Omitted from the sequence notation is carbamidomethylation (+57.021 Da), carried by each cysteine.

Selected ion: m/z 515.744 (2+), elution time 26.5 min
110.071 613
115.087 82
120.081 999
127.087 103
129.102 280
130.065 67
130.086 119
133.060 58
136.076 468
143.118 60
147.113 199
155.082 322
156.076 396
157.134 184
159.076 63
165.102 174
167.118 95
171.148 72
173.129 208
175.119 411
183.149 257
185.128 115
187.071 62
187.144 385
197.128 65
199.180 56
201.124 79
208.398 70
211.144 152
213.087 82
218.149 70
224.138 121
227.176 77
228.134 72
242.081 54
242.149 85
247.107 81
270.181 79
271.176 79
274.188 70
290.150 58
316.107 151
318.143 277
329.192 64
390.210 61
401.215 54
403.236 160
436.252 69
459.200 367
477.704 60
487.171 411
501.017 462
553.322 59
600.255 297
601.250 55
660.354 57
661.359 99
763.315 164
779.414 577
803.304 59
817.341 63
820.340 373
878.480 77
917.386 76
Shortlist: {"LPGYLGNCH": "99%"}
Cleavages seen: 7 of 8
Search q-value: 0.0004
Precursor neutral mass: 1029.473 Da
Specificity: one end was not made by the enzyme
Annotated peaks: 110.071 is H immonium; 136.076 is Y immonium; 156.076 is y1; 183.149 is a2; 211.144 is b2; 316.107 is y2; 318.143 is internal PGY; 459.200 is y8++; 487.171 is y4; 600.255 is y5; 763.315 is y6; 820.340 is y7; 917.386 is y8

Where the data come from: Digestion enzyme: trypsin. The fragmentation method was HCD, and the measurements were made on Q Exactive.